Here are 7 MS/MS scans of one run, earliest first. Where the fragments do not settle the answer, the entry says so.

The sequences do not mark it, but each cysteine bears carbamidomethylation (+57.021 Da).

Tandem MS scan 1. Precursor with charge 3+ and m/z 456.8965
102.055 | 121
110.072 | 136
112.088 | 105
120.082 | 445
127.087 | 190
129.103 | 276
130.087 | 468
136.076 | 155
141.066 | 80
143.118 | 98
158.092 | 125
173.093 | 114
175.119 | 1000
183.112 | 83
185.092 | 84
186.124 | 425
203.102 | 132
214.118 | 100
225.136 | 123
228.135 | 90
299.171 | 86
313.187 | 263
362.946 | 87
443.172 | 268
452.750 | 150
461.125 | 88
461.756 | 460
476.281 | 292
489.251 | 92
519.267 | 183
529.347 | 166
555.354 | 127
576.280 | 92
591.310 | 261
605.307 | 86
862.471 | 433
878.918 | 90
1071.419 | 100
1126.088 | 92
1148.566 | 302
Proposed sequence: TTEDLQILIER + a calcium ion in place of two protons (+37.947 Da) (site open)
Match confidence: 40%
Ions assigned: 102.06: immonium E, 112.09: immonium R-17, 158.09: y1-17, 175.12: y1, 185.09: b2-18, 203.10: b2, 452.75: y7-18(2+), 461.76: y7(2+), 519.27: y8(2+), 1148.57: y9-18

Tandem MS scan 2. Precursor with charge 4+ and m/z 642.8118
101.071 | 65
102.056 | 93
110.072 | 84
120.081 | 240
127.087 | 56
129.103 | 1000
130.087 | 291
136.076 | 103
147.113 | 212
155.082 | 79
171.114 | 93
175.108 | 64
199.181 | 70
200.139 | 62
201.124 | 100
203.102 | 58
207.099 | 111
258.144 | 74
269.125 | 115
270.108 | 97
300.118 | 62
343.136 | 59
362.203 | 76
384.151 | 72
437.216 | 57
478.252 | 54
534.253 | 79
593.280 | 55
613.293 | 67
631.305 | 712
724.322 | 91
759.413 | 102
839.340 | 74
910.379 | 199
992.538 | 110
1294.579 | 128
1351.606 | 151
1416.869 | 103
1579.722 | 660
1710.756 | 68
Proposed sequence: TTDITGTIQLPDGVEMVKPGDNTK and a calcium ion in place of two protons (+37.947 Da), position not fixed by the fragments
Match confidence: 40%
Ions assigned: 101.07: immonium Q, 102.06: immonium E, 127.09: internal PG-28, 129.10: y1-18, 130.09: y1-17, 147.11: y1, 155.08: internal PG, 175.11: a2, 203.10: b2, 270.11: internal PGD, 300.12: b3-18, 362.20: y3, 384.15: internal PGDN, 534.25: y5, 613.29: y6-18, 631.31: y6, 1294.58: b12, 1351.61: b13, 1579.72: b15, 1710.76: b16

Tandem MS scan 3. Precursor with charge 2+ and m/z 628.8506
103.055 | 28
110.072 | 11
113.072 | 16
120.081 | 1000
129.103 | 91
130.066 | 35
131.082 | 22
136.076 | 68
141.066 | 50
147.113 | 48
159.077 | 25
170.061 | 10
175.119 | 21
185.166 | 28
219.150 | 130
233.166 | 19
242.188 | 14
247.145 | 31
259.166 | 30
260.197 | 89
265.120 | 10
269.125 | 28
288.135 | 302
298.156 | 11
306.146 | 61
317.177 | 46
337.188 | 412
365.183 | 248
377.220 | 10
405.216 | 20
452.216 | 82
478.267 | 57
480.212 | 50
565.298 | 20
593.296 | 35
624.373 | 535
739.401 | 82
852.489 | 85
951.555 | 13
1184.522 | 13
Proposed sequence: GTFVIDPN[-17.0265]GIIK
Match confidence: 70%
Ions assigned: 120.08: immonium F, 129.10: y1-18, 131.08: a2, 141.07: b2-18, 147.11: y1, 159.08: b2, 219.15: internal FV-28, 242.19: y2-18, 247.15: internal FV, 260.20: y2, 288.14: b3-18, 306.15: b3, 365.18: internal PN[-17.0265]GI, 377.22: a4, 405.22: b4, 478.27: internal PN[-17.0265]GII, 624.37: y6, 739.40: y7, 852.49: y8, 951.56: y9

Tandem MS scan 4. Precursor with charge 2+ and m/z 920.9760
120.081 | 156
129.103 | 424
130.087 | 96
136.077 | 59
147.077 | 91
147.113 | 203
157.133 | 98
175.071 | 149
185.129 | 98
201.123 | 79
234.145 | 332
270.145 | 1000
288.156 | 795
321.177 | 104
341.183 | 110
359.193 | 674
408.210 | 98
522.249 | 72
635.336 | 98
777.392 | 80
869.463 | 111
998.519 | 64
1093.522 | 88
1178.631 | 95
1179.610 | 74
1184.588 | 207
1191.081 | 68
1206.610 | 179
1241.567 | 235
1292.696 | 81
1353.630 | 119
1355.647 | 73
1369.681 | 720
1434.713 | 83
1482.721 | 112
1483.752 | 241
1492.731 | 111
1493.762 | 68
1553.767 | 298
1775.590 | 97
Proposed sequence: SSLAIGQWEVILNSSSK and a sodium ion in place of a proton (+21.982 Da), position not fixed by the fragments
Match confidence: 90%
Protein: Flagellar filament outer layer protein (flaA, A0A0B7GZY3)
Ions assigned: 129.10: y1-18, 130.09: y1-17, 147.08: a2, 147.11: y1, 157.13: internal LA-28, 175.07: b2, 185.13: internal LA, 201.12: internal SL, 234.15: y2, 270.15: b3-18, 288.16: b3, 321.18: y3, 341.18: b4-18, 359.19: b4, 408.21: y4, 522.25: y5, 635.34: y6, 777.39: y14(2+), 998.52: y9, 1093.52: b10, 1184.59: y10, 1206.61: b11, 1369.68: y12, 1553.77: y14

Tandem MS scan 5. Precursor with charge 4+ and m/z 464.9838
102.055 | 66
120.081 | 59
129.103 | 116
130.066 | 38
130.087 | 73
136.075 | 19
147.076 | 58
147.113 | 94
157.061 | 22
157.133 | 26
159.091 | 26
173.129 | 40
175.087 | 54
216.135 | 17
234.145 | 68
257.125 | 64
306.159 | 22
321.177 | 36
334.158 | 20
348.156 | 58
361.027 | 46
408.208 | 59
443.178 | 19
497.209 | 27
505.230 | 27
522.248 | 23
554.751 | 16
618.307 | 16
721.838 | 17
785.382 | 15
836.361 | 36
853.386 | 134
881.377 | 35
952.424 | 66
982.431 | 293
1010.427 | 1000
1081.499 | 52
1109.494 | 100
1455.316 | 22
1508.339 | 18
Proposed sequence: SSLAIGQWEVILNSSSK and a calcium ion in place of two protons (+37.947 Da), position not fixed by the fragments
Match confidence: 90%
Protein: Flagellar filament outer layer protein (flaA, A0A0B7GZY3)
Ions assigned: 129.10: y1-18, 130.09: y1-17, 147.08: a2, 147.11: y1, 157.06: b2-18, 159.09: immonium W, 216.14: y2-18, 234.15: y2, 321.18: y3, 408.21: y4, 505.23: y5-17, 522.25: y5, 618.31: y6-17, 785.38: y14(2+), 982.43: a9, 1010.43: b9, 1081.50: a10, 1109.49: b10

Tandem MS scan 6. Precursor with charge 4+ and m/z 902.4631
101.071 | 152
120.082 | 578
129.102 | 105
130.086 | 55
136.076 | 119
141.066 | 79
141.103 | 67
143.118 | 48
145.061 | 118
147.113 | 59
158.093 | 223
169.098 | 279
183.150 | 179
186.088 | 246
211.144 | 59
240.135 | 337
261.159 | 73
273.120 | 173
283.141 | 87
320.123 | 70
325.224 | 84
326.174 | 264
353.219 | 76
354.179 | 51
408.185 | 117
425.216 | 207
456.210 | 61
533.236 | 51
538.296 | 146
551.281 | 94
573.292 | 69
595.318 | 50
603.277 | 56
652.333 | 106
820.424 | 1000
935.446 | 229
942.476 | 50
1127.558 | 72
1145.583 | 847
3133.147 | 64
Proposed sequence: NAPAAIGPYSQGISAN[+0.9840]GFIFVSGQLPIDPATGEFAK
Match confidence: 75%
Competing matches: NAPAAIGPYSQGISANGFIFVSGQLPIDPATGEFAK picked at isotope +1, probability 10%
Protein: Ketoacid-binding protein (yjgF, A0A0B7GPA7)
Ions assigned for the leading candidate: 101.07: immonium Q, 120.08: immonium F, 129.10: y1-18, 130.09: y1-17, 136.08: immonium Y, 141.10: internal AP-28, 145.06: internal SG, 147.11: y1, 158.09: a2, 169.10: internal AP, 183.15: internal LP-28, 186.09: b2, 211.14: internal LP, 240.14: internal APA, 261.16: internal FI, 273.12: internal SQG, 283.14: b3, 320.12: internal N[+0.9840]GF, 326.17: internal PID, 353.22: internal PAAI, 354.18: b4, 408.19: b5-17, 425.22: b5, 456.21: internal PATGE, 533.24: internal PYSQG, 538.30: b6, 551.28: y5, 573.29: y11(2+), 595.32: b7, 603.28: internal PATGEF, 652.33: y6, 820.42: y8, 935.45: y9, 942.48: b10, 1127.56: b12, 1145.58: y11

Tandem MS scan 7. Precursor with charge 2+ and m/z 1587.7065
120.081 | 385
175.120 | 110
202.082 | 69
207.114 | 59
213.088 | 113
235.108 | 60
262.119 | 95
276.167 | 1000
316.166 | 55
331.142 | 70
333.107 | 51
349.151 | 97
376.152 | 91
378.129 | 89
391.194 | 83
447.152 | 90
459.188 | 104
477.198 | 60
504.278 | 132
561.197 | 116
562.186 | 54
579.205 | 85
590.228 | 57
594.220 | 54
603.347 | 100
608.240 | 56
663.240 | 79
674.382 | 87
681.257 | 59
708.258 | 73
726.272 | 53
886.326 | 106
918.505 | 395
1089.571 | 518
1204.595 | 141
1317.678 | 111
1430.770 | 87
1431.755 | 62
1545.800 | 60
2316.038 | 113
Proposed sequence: DDFNSFMPDYTMYDLIDGNPFAVLDTR picked at isotope +2
Match confidence: 99%
Mods: none
Chemical formula: C142H202N32O47S2
Monoisotopic mass: 3171.3842 Da
Ions assigned: 120.08: immonium F, 175.12: y1, 202.08: internal NS, 207.11: internal SF-28, 213.09: internal PD, 235.11: internal SF, 262.12: internal FN, 276.17: y2, 316.17: internal PFA, 331.14: internal FNS-18, 349.15: internal FNS, 376.15: internal PDY, 378.13: b3, 391.19: y3, 477.20: internal PDYT, 504.28: y4, 561.20: b5-18, 562.19: b5-17, 579.21: b5, 603.35: y5, 608.24: internal PDYTM, 674.38: y6, 708.26: b6-18, 726.27: b6, 918.51: y8, 1089.57: y10, 1204.60: y11, 1317.68: y12, 1430.77: y13, 1545.80: y14

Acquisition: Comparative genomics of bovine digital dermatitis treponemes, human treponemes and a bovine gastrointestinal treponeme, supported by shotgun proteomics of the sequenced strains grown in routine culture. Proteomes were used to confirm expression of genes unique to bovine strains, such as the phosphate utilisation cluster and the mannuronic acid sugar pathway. Experimental condition: material: cell pellet. The sample was digested using trypsin. Spectra were acquired on Q Exactive.